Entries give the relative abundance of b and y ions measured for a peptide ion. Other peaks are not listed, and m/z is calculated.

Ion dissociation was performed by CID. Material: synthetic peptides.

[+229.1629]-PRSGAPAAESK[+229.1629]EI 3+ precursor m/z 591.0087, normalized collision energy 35
314.192,0.040 b4++ / 398.237,0.053 b6++ / 433.756,0.133 b7++ / 469.274,0.227 b8++ / 483.324,0.040 b2 / 488.779,0.027 y7++ / 533.796,0.267 b9++ / 570.356,1.000 b3 /
572.824,0.786 y9++ / 577.312,0.080 b10++ / 618.402,0.080 y3 / 627.378,0.027 b4 / 644.851,0.013 y11++ / 698.415,0.067 b5 / 705.434,0.227 y4 / 755.941,0.093 b11++ /
820.462,0.027 b12++ / 834.477,0.080 y5 / 866.505,0.027 b7 / 905.514,0.053 y6 / 937.542,0.013 b8 / 976.551,0.027 y7 / 1066.584,0.013 b9 / 1073.604,0.027 y8 /
1201.663,0.013 y10

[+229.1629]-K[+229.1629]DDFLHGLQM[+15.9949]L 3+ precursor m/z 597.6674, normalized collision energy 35
279.137,0.116 y2 / 351.731,0.186 b2++ / 407.196,0.070 y3 / 409.245,0.326 b3++ / 482.779,0.047 b4++ / 539.321,0.372 b5++ / 545.273,0.023 y9++ / 607.850,0.419 b6++ /
636.361,0.442 b7++ / 692.903,0.791 b8++ / 702.455,0.023 b2 / 714.360,0.047 y6 / 756.932,1.000 b9++ / 817.482,0.186 b3 / 830.450,0.047 b10++ / 974.513,0.047 y8 /
1077.635,0.047 b5 / 1089.540,0.023 y9

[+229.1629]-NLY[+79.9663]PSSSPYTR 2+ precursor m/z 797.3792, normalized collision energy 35
276.167,0.050 y2 / 344.213,0.400 b1 / 439.230,0.080 y3 / 457.297,0.330 b2 / 536.283,0.750 y4 / 569.234,0.010 y9++ / 623.315,0.410 y5 / 625.776,0.020 y10++ /
700.327,0.830 b3 / 710.347,0.140 y6 / 884.412,0.060 b5 / 894.432,1.000 y8 / 971.444,0.030 b6 / 1058.476,0.070 b7 / 1137.461,0.230 y9 / 1155.528,0.020 b8 /
1250.545,0.300 y10 / 1318.592,0.100 b9 / 1419.640,0.070 b10

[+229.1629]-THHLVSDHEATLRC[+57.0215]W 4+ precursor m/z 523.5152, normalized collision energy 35
240.145,0.053 b4+++ / 358.171,0.053 y8+++ / 365.128,0.053 y2 / 368.184,0.105 y5++ / 386.207,0.158 b8+++ / 429.221,0.895 b9+++ / 452.764,1.000 b6++ / 468.277,0.105 b2 /
486.583,0.211 b11+++ / 496.242,0.105 y12+++ / 510.277,0.947 b7++ / 536.753,0.211 y8++ / 576.311,0.053 b13+++ / 578.807,0.421 b8++ / 629.655,0.053 b14+++ / 634.313,0.263 y4 /
643.328,0.105 b9++ / 678.847,0.053 b10++ / 735.361,0.579 y5 / 806.398,0.421 y6 / 935.440,0.053 y7